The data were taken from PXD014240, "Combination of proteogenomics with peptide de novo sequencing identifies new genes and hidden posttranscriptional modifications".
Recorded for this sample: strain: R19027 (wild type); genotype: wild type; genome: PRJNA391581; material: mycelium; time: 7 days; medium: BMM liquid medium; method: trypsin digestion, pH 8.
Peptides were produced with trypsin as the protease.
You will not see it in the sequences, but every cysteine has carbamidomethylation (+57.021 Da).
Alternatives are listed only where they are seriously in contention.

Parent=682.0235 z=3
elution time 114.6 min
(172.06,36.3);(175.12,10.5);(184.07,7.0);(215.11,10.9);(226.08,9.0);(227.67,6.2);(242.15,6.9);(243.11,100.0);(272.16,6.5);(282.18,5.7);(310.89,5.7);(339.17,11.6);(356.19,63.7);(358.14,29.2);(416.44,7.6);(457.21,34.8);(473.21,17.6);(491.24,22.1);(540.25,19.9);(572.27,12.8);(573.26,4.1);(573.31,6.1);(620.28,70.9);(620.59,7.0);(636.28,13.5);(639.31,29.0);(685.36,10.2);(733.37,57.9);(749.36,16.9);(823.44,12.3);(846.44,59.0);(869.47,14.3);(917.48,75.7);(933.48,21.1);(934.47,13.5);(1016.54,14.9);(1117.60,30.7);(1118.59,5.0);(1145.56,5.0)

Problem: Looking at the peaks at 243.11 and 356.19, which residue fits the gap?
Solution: Observed 113.08, residue mass 113.08, matched to leucine or isoleucine (L/I).

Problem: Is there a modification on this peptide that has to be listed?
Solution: Yes. The peptide carries the following: oxidation on M7.

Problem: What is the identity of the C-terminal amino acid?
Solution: Arginine, symbol R.

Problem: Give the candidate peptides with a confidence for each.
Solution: {"NGAIVPM(+15.99)EVTVALLENAMR": 0.99}

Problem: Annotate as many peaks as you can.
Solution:
y1: 175.12
a3: 215.11
b3-NH3: 226.08
int(GAI): 242.15
b3: 243.11
int(TVA): 272.16
b4-NH3: 339.17
b4: 356.19
int(VPM(+15.99)E): 473.21
y4: 491.24
y5: 620.28
y6: 733.37
y7: 846.44
y8: 917.48
y9: 1016.54
y10: 1117.60

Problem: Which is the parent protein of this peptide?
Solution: Uridylate kinase (SMACR_00632, A0A8S8ZXP7), residues 192 to 210.

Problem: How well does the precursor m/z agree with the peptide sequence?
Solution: With a calculated m/z of 682.0237, the error comes to -0.3 ppm.